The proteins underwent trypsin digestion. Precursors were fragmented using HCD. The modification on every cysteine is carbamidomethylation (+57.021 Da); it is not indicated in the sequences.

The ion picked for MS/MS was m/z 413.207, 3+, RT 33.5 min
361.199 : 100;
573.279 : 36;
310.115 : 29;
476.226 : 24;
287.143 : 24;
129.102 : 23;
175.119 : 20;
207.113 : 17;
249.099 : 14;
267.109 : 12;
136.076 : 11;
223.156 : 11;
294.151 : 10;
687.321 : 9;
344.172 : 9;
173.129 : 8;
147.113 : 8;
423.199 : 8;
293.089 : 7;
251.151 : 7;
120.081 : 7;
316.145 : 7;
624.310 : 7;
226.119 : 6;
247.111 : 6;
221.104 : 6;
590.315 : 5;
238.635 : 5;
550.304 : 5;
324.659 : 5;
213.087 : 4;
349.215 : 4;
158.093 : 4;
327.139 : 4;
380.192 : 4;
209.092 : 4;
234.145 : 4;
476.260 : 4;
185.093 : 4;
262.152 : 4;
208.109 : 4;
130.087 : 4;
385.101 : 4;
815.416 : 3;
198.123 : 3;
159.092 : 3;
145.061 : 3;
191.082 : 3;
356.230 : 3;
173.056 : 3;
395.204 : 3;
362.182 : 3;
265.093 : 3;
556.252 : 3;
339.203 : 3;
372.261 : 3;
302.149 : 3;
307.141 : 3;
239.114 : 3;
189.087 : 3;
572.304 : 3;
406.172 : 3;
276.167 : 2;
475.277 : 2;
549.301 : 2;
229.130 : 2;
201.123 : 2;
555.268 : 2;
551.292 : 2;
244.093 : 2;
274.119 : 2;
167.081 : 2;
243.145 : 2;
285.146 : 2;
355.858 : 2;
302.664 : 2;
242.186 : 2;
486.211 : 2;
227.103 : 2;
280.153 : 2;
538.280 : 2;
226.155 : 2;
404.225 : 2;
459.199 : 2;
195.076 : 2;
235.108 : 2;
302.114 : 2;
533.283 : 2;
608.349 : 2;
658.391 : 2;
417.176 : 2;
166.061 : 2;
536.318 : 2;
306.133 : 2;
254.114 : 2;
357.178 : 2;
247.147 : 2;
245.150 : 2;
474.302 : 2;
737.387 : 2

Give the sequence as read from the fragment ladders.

The precursor m/z of 413.207 at charge 3+ translates to a neutral mass of 1236.599 Da.

y fragments, read from the C-terminus, starting with one water and one proton (19.018):
y1 175.119: +156.101 = R
y2 361.199: +186.080 = W
y3 476.226: +115.027 = D
y4 573.279: +97.053 = P
y5 687.321: +114.042 = N
y6 815.416: +128.095 = K
Difference between MH+ and the last y ion: 422.19 = an open gap

Series: b; read from: N-terminus; start: a proton (1.007):
b(n) 173.056: +172.049 = possibly D + G (order not shown)
b(n) 310.115: +137.059 = H
b(n) 423.199: +113.084 = L/I
b(n) 551.292: +128.093 = K

What the steps support is {172.049}HLKNPDWR; they leave the rest open. Each L may be isoleucine.

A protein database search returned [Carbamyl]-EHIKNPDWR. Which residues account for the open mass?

Gap 172.049 -> [Carbamyl]-E (172.048)
The peptide's calculated mass is 1236.600 Da.

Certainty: 99%
Fragment annotation: 175.119 y(1) | 361.199 y(2) | 476.226 y(3) | 573.279 y(4) | 287.143 y(4)²⁺ | 687.321 y(5) | 815.416 y(6) | 533.283 y(8)²⁺ | 355.858 y(8)³⁺ | 173.056 b(1) | 310.115 b(2) | 423.199 b(3) | 551.292 b(4) | 158.093 y(1)-NH3 | 344.172 y(2)-NH3 | 459.199 y(3)-NH3 | 555.268 y(4)-H2O | 556.252 y(4)-NH3 | 324.659 b(5)-NH3²⁺ | 145.061 a(1) | 395.204 a(3) | 185.093 internal PD-CO | 213.087 internal PD | 223.156 internal HI-CO | 242.186 internal IK | 243.145 internal KN | 251.151 internal HI | 274.119 internal DW-CO | 302.114 internal DW | 356.230 internal IKN | 159.092 immonium W